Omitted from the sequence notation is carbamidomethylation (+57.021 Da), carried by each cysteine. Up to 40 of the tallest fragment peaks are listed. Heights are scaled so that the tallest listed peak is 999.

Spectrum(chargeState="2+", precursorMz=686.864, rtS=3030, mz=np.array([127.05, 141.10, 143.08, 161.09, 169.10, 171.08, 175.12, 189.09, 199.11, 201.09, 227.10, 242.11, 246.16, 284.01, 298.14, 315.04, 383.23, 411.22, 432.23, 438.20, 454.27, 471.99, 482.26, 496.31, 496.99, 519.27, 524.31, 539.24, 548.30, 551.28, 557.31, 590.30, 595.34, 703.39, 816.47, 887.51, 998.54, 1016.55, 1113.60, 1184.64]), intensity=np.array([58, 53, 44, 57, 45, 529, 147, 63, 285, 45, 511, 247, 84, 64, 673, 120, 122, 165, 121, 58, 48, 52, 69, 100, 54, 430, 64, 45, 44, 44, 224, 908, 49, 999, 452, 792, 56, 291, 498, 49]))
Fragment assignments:
internal-AP-CO 141.10
a2 161.09
internal-AP 169.10
b2-H2O 171.08
y1 175.12
b2 189.09
internal-PE-CO 199.11
internal-EA 201.09
internal-PE 227.10
b3-H2O 242.11
y2 246.16
internal-APE 298.14
internal-PEAL 411.22
y3 432.23
y4 519.27
internal-PEALL 524.31
b6-H2O 539.24
y10-H2O++ 548.30
y10++ 557.31
y5 590.30
internal-PEALLA 595.34
y6 703.39
y7 816.47
y8 887.51
y9-H2O 998.54
y9 1016.55
y10 1113.60
y11 1184.64
Candidate: TSAPEALLASWAR [0.99]
Mods: none
Chemical formula: C61H97N17O19
Monoisotopic mass: 1371.7147 Da
Bonds covered: 11 of 12
Organism: Homo sapiens
Observed mass: 1371.713 Da
Order not fixed by the main ion series: T1-S2

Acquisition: Source species: Homo sapiens. Fragmented by HCD.